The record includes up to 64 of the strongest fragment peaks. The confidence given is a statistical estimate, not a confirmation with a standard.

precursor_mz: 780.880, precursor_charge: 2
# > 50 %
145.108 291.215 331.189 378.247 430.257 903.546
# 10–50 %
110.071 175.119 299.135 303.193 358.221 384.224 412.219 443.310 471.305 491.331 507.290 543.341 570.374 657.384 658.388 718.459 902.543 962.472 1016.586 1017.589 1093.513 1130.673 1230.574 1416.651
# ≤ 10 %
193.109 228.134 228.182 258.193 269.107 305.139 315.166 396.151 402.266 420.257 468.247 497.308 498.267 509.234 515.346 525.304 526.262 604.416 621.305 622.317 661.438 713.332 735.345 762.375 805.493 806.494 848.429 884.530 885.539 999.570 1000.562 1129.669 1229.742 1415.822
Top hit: [iTRAQ4plex]-WHMNLNSLMDR (prob. 99%)
PTMs: an iTRAQ 4-plex tag on the N-terminus; Explained intensity: 30%; Organism: Mus musculus; Measured neutral mass: 1559.745 Da; Stretches of unproven order: S7-D10
Fragment assignments: 331.189 -> b1 | 145.108 -> tag ion | 175.119 -> y1 | 1093.513 -> y9 | 1230.574 -> y10 | 962.472 -> y8 | 303.193 -> a1 | 110.071 -> imm. H | 468.247 -> b2 | 315.166 -> internal-LNS | 848.429 -> y7 | 735.345 -> y6 | 713.332 -> b4 | 621.305 -> y5

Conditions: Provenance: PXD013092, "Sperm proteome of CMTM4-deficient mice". Taxonomy: Mus musculus. Sample details: material: sperm; itraq mix: Cmtm4 knockout and wild type. The protease here was trypsin. Mass spectrometer: Q Exactive.